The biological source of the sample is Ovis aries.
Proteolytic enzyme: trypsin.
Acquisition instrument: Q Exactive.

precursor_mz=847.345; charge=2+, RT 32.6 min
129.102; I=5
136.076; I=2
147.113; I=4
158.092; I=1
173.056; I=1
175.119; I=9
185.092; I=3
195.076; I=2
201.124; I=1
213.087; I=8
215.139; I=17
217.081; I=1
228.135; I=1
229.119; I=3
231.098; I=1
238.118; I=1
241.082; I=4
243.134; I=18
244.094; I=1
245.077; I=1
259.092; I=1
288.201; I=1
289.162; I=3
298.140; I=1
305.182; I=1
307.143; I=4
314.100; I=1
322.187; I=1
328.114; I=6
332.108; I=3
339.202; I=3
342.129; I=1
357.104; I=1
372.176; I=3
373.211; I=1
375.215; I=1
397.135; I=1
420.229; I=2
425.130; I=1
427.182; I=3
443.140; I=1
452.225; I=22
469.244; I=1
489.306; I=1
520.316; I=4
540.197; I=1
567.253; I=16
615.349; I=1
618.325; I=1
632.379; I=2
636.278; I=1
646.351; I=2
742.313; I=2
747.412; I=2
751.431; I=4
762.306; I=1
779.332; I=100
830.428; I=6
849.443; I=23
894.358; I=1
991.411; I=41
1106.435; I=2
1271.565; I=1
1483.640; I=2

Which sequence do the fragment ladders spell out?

Precursor record: m/z 847.345 | charge 2+ | neutral mass 1692.675 Da.

From a start of water plus a proton (19.018), the y ions read from the C-terminal end:
y1 175.119: +156.101 = R
y ion 289.162: +114.043 = a mass that would fit N, or G + G
y ion 452.225: +163.063 = Y
y ion 567.253: +115.028 = D
y ion 779.332: +212.079 = a gap, perhaps D + P
y ion 894.358: +115.026 = D
y ion 991.411: +97.053 = P
y ion 1106.435: +115.024 = D
From the end of the y ladder to the whole peptide (MH+): 587.25 = a gap, left open

The b series is read from the N-terminus and starts from a proton (1.007):
b2 243.134: +242.127 = a gap, perhaps E + L/I, or K + N
b3 372.176: +129.042 = E

Given the precursor mass, the b ion at 372.176 and the y ion at 1106.435 break bonds that are 216.08 apart: a gap, perhaps D + T, or E + S

These singly charged ions give only part of the sequence: {242.127}E{216.08}DPD{212.079}DY{114.043}R.

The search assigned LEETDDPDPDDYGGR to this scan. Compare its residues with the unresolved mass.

- LE: calculated 242.127, observed 242.127
- TD: calculated 216.075, observed 216.08
- PD: calculated 212.080, observed 212.079
- GG: calculated 114.043, observed 114.043
Its calculated mass is 1692.675 Da, and the precursor gives 1692.675.

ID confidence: high
Ions assigned:
136.076 Imm-Y
158.092 y1-NH3
175.119 y1
185.092 int(DP-CO)
213.087 int(DP)
215.139 a2
217.081 int(TD)
231.098 int(ET)
241.082 int(EE-H2O)
243.134 b2
259.092 int(EE)
289.162 y3
314.100 int(TDD-H2O)
328.114 int(DDP)
332.108 int(TDD)
372.176 b3
443.140 int(DDPD)
452.225 y4
540.197 int(PDPDD)
567.253 y5
762.306 y7-NH3
779.332 y7
894.358 y8
991.411 y9
1106.435 y10